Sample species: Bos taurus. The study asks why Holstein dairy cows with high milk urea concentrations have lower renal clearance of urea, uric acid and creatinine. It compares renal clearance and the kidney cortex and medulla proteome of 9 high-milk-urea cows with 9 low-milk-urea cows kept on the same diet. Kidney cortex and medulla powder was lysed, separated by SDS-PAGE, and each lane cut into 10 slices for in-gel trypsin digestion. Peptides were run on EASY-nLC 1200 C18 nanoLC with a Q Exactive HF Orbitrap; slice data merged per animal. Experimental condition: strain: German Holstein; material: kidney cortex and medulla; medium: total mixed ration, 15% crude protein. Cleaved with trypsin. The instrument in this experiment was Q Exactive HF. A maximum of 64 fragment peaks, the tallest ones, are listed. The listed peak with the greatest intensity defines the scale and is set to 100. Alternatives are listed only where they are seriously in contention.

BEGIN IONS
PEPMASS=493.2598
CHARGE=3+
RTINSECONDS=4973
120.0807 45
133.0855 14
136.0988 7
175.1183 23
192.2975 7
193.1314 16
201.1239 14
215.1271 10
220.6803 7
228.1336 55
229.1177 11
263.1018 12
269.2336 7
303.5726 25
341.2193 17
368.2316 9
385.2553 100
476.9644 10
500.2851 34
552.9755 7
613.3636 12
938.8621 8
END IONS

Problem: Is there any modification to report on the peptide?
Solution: No, none to report.

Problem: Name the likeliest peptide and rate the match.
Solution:
* LNIFDFDIDPLR	99%

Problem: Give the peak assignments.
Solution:
175.1183 → y1
385.2553 → y3
193.1314 → y3++
500.2851 → y4
613.3636 → y5
228.1336 → b2
341.2193 → b3
368.2316 → y3-NH3
201.1239 → int. DI-CO
229.1177 → int. DI
263.1018 → int. FD
120.0807 → immonium F

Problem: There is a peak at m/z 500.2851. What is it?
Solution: m/z: 500.2851 | Ion: y4 | Description: the last 4 residues (DPLR), charge 1+